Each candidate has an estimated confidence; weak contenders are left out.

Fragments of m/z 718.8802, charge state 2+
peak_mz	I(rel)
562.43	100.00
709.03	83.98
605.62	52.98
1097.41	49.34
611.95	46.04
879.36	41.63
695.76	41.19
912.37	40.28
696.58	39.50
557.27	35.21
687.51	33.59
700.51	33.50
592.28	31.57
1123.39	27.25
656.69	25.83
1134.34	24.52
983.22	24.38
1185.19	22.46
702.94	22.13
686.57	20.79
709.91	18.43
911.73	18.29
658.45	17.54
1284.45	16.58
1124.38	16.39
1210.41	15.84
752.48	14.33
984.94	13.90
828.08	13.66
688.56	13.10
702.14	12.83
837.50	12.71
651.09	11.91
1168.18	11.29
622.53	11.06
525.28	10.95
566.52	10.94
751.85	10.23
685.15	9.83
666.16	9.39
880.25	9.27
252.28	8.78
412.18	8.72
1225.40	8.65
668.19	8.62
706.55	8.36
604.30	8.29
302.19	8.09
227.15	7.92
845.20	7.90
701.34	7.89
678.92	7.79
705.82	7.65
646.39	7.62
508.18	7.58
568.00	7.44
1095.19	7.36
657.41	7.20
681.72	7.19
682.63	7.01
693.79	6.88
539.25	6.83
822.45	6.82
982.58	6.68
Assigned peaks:
252.28,y2+ +VK[Label:13C(6)]
592.28,y5+ +PGW
752.48,y6+ +C[Carbamidomethyl]
912.37,y7+ +C[Carbamidomethyl]
983.22,y8+ +A
1097.41,y9+ +N
1210.41,y10+ +L
605.62,y10++
227.15,b2+ +IL
525.28,b5+ +LNA
685.15,b6+ +C[Carbamidomethyl]
845.20,b7+ +C[Carbamidomethyl]
1185.19,b10+ +PGW
1284.45,b11+ +V
508.18,b5-NH3+
668.19,b6-NH3+
657.41,a6+
Best hit: ILLNAC[Carbamidomethyl]C[Carbamidomethyl]PGWVK[Label:13C(6)], probability 99%
Elemental formula: C58[13C]6H103N17O16S2
Monoisotopic mass: 1435.7411 Da
Bond coverage: 8 of 11
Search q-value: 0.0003
Protein: Carbonyl reductase [NADPH] 3 (Cbr3, Q8K354)
Order taken from the database: P8-W10

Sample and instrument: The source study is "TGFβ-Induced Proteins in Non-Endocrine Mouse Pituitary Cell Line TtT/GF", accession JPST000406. Organism: Mus musculus. Cleaved with trypsin. The data come from LTQ Orbitrap. Low-resolution MS/MS; allow 0.5 m/z on fragment masses.